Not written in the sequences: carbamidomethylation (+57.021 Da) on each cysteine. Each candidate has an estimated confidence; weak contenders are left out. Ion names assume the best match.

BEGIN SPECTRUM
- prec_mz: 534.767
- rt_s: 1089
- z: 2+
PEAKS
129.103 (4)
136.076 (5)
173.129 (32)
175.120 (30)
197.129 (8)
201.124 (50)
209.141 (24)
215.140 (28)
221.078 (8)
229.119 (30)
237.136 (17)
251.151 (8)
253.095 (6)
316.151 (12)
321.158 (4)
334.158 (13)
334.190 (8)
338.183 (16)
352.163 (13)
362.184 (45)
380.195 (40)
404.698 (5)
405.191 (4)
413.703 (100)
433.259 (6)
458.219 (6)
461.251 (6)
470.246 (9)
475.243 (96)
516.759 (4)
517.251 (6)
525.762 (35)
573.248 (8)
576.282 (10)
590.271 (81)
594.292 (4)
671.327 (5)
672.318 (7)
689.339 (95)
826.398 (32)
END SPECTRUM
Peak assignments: {"y1+ +R": 175.120, "y2+ +Y": 338.183, "y3+ +H": 475.243, "y4+ +N[Deamidated]": 590.271, "y5+ +V": 689.339, "y6+ +H": 826.398, "y6++": 413.703, "y7++ +L": 470.246, "b3+ +ELH": 380.195, "b5+ +VN[Deamidated]": 594.292, "y2-NH3+": 321.158, "y3-NH3+": 458.219, "y4-NH3+": 573.248, "y5-NH3+": 672.318, "y6-NH3++": 405.191, "b3-H2O+": 362.184, "b4-H2O+": 461.251, "b5-H2O+": 576.282, "a2+": 215.140, "p-H2O++": 525.762, "int. HV-CO": 209.141, "int. HV": 237.136, "int. LH": 251.151, "int. N[Deamidated]H": 253.095, "int. HVN[Deamidated]": 352.163, "imm Y": 136.076}
Peptide call: ELHVN[Deamidated]HYR [99%]
PTMs: deamidation on N5
Elemental formula: C47H69N15O14
Theoretical neutral mass: 1067.5148 Da
Matched intensity: 79%
Bond coverage: 7 of 7
Species: Homo sapiens
Residues whose order the peaks leave open: none

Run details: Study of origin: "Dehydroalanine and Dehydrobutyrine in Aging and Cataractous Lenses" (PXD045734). The origin of the sample is Homo sapiens. Proteins were digested with trypsin. Note that the data were acquired on Q Exactive with HCD fragmentation.